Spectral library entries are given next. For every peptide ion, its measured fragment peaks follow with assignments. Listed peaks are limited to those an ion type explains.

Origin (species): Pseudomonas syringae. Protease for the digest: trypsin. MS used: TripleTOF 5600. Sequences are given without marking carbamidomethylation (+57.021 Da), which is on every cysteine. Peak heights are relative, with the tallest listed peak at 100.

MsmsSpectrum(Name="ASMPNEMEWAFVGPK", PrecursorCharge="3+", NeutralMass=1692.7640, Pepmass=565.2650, peaks=[(104.052, 11, "immonium M"), (159.090, 21, "immonium W"), (244.170, 14, "y2+"), (301.187, 43, "y3+"), (400.256, 15, "y4+"), (547.331, 43, "y5+"), (613.230, 9, "b6-NH3+"), (618.366, 100, "y6+"), (630.243, 10, "b6+"), (761.292, 18, "b7+"), (787.425, 14, "y7-NH3+"), (804.447, 14, "y7+"), (890.338, 23, "b8+"), (915.482, 12, "y8-H2O+"), (933.488, 28, "y8+"), (1064.518, 17, "y9+")])
Match confidence: 99%